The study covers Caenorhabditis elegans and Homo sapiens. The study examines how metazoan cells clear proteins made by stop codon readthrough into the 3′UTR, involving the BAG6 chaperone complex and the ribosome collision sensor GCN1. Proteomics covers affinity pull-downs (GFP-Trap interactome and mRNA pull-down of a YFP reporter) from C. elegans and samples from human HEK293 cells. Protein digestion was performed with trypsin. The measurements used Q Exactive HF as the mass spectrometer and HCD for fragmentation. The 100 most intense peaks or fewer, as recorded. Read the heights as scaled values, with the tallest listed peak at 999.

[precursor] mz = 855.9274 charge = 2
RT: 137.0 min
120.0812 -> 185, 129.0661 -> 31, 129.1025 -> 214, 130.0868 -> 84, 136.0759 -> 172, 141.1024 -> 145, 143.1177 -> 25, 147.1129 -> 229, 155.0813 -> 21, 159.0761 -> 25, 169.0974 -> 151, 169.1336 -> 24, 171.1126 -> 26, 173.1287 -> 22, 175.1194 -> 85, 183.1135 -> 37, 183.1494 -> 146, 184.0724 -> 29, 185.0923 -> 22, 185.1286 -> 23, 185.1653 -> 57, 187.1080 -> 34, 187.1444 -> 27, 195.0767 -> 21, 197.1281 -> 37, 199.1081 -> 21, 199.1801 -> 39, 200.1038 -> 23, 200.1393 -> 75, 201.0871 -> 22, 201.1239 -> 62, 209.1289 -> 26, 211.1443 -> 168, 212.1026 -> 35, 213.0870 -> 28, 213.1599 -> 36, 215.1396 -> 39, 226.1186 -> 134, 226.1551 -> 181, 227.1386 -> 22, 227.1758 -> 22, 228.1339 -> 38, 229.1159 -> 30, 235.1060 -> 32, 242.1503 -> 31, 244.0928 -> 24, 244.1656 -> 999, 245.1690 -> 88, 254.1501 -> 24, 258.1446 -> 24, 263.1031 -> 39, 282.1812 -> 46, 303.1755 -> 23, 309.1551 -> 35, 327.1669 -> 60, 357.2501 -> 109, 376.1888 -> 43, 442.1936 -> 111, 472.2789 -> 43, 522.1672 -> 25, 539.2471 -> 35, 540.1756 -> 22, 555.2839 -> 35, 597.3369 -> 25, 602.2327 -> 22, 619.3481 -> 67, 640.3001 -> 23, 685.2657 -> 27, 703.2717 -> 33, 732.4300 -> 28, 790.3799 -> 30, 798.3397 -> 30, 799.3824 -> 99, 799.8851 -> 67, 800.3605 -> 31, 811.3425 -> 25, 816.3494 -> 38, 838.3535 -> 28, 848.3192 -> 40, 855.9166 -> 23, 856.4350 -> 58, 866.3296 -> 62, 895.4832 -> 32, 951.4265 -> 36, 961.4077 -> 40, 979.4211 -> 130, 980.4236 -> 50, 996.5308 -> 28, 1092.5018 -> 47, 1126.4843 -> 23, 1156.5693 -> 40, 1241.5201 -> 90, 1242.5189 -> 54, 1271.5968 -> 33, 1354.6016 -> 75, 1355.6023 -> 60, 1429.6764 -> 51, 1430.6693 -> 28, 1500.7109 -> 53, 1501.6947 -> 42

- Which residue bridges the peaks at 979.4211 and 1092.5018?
  Difference 113.0807, in line with leucine or isoleucine (L/I) (residue mass 113.0841).

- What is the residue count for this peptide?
  It contains 15 residues.

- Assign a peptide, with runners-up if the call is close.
  IPAGTDC[+57.0215]TYIFDIPK (0.99)

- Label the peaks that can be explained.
  F immonium 120.0812 | internal-AG 129.0661 | y1-H2O+ 129.1025 | y1-NH3+ 130.0868 | Y immonium 136.0759 | internal-PA-CO 141.1024 | y1+ 147.1129 | internal-GT 159.0761 | internal-PA 169.0974 | a2+ 183.1494 | b2+ 211.1443 | internal-PAG 226.1186 | y2-H2O+ 226.1551 | y2-NH3+ 227.1386 | internal-FD-CO 235.1060 | y2+ 244.1656 | y2+ isotope 245.1690 | internal-FD 263.1031 | b3+ 282.1812 | internal-PAGT 327.1669 | y3+ 357.2501 | internal-IFD 376.1888 | internal-PAGTD 442.1936 | y4+ 472.2789 | internal-YIFD 539.2471 | internal-DC[+57.0215]TY 540.1756 | b6+ 555.2839 | y5+ 619.3481 | y6+ 732.4300 | y14-H2O++ 790.3799 | b8-H2O+ 798.3397 | y14++ 799.3824 | y14++ isotope 799.8851 | b8+ 816.3494 | y7+ 895.4832 | a9+ 951.4265 | b9-H2O+ 961.4077 | b9+ 979.4211 | b9+ isotope 980.4236 | y8+ 996.5308 | b10+ 1092.5018 | y9+ 1156.5693 | y10+ 1271.5968 | b12+ 1354.6016 | b12+ isotope 1355.6023 | y12+ 1429.6764 | y12+ isotope 1430.6693 | y13+ 1500.7109

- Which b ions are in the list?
  b2, b3, b6, b8, b9, b10 and b12.

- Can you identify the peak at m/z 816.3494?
  The peak at m/z 816.3494 comes from b8+, that is, the first 8 residues (IPAGTDCT), charge 1+.